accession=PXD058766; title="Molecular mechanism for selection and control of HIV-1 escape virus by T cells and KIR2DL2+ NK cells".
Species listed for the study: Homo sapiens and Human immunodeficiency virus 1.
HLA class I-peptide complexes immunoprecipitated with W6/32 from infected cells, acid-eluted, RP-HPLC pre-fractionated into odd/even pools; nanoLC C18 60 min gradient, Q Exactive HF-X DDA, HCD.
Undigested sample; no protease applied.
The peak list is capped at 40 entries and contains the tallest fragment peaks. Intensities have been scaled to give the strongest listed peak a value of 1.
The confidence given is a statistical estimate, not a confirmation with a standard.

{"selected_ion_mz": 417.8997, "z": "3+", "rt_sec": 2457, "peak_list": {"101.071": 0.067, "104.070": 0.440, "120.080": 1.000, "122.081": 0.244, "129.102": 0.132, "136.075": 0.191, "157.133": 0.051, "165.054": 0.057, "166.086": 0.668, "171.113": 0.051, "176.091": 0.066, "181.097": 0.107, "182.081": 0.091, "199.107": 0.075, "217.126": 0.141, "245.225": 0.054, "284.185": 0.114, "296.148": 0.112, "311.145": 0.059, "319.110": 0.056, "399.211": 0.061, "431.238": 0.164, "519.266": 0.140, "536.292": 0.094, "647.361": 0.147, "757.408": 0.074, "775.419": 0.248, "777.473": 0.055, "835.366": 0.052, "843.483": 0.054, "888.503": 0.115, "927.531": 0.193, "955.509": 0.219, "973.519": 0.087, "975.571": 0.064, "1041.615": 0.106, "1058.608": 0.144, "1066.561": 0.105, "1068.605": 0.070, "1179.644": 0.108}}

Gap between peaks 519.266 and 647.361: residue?
Delta = 128.095; match: lysine (K) (residue mass 128.095).

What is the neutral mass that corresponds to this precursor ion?
Applying (m/z − 1.00728) × 3 yields 1250.677 Da.

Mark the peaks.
[(166.086, "y1 +F"), (519.266, "b4"), (647.361, "b5 +K"), (775.419, "b6 +Q"), (973.519, "b8 +PT"), (757.408, "b6-H2O"), (955.509, "b8-H2O"), (171.113, "int. PT-CO"), (181.097, "int. PT-H2O"), (199.107, "int. PT"), (101.071, "immonium Q"), (120.080, "immonium F"), (136.075, "immonium Y")]

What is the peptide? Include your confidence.
RAYQKQPTIF
Assignment confidence: confident

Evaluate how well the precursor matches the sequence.
With a calculated m/z of 417.8997, the error comes to +0.1 ppm.